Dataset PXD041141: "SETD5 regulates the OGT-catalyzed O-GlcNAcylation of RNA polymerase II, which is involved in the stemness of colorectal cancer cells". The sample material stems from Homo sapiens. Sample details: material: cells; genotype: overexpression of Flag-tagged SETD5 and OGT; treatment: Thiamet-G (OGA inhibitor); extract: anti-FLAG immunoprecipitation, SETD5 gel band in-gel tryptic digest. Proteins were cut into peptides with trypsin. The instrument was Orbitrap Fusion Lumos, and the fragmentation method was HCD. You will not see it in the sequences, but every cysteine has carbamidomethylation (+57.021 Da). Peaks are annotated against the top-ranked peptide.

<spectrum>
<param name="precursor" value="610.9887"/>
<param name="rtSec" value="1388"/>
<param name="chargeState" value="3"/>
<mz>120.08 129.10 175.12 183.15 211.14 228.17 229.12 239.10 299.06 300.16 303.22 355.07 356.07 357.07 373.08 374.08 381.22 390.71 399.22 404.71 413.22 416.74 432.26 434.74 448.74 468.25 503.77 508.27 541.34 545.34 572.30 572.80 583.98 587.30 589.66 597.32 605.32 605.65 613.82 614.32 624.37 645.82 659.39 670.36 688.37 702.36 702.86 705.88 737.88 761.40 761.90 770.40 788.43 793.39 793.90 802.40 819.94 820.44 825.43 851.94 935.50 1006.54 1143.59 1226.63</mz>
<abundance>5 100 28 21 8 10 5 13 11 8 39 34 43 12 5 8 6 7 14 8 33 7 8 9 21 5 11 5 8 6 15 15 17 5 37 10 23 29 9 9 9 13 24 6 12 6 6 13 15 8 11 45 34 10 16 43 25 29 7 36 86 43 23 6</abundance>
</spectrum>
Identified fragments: 175.12 y1 +R; 303.22 y2 +K; 432.26 y3 +E; 545.34 y4 +L; 659.39 y5 +N; 788.43 y6 +E; 935.50 y7 +F; 468.25 y7++; 1006.54 y8 +A; 503.77 y8++; 1143.59 y9 +H; 572.30 y9++; 645.82 y10++ +M(ox); 702.36 y11++ +I; 737.88 y12++ +A; 802.40 y13++ +E; 851.94 y14++ +V; 228.17 b2 +KV; 541.34 b5 +EAI; 688.37 b6 +M(ox); 825.43 b7 +H; 413.22 b7++; 448.74 b8++ +A; 1226.63 y10-CH4SO; 613.82 y10-CH4SO++; 705.88 y12-CH4SO++; 770.40 y13-CH4SO++; 793.39 y13-H2O++; 819.94 y14-CH4SO++; 211.14 b2-NH3; 624.37 b6-CH4SO; 670.36 b6-H2O; 404.71 b7-NH3++; 589.66 prec-CH4SO+++; 605.32 prec-NH3+++; 229.12 int(VE); 300.16 int(VEA); 120.08 F immonium; 572.80 y9++ M+1; 605.65 prec-NH3+++ M+1; 614.32 y10-CH4SO++ M+1; 702.86 y11++ M+1; 793.90 y13-H2O++ M+1; 820.44 y14-CH4SO++ M+1
Candidates:
- KVEAIM(ox)HAFENLEKR, probability 99%
Modifications: oxidation on M6; Monoisotopic mass: 1829.9458 Da; Mass error: -0.8 ppm; Share of listed intensity explained: 71%; Backbone bonds with an ion: 14 of 14; Organism: Homo sapiens